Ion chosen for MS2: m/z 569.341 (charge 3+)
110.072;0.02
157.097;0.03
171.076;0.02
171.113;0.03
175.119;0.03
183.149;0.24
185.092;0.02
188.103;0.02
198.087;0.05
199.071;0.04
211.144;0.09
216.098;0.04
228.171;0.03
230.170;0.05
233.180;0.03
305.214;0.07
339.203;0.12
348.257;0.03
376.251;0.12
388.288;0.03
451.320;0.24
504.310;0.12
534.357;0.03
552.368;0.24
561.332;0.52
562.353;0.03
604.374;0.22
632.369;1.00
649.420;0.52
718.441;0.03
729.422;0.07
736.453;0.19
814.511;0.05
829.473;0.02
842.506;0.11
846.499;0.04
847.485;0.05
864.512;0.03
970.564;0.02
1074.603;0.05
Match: (tmtpro)-AQGAPIQSPTK(tmtpro), confident, 99%
Chemical formula: C63[13C]14H130N16[15N]4O22
Backbone bonds with an ion: 10 of 10
From protein: Adenylyl cyclase-associated protein (CAP2, A0A9F5MYB6)
Position in protein: 324-334
Taxon: Python bivittatus
Precursor neutral mass: 1705.001 Da
Stretches of unproven order: none
Annotation: 451.32 y1 +K(tmtpro); 552.37 y2 +T; 649.42 y3 +P; 736.45 y4 +S; 864.51 y5 +Q; 376.25 b1 +(tmtpro)-A; 504.31 b2 +Q; 561.33 b3 +G; 632.37 b4 +A; 729.42 b5 +P; 842.51 b6 +I; 970.56 b7 +Q; 534.36 y2-18; 718.44 y4-18; 846.50 y5-18; 847.49 y5-17; 348.26 a1; 604.37 a4; 814.51 a6; 157.10 int SP-28; 183.15 int PI-28; 185.09 int SP; 188.10 int QS-28; 198.09 int QS-18; 211.14 int PI; 216.10 int QS; 339.20 int PIQ; 305.21 tag ion

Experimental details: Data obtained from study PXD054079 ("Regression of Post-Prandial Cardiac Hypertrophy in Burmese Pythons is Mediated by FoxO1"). The specimen is from Python bivittatus. The sample: material: heart ventricle tissue; mixed: pooled feeding timepoints (TMT multiplex). The digest was prepared with trypsin. Spectra were acquired on Q Exactive HF-X. Where isotope peaks gave a fragment's charge, it was converted to its singly charged m/z.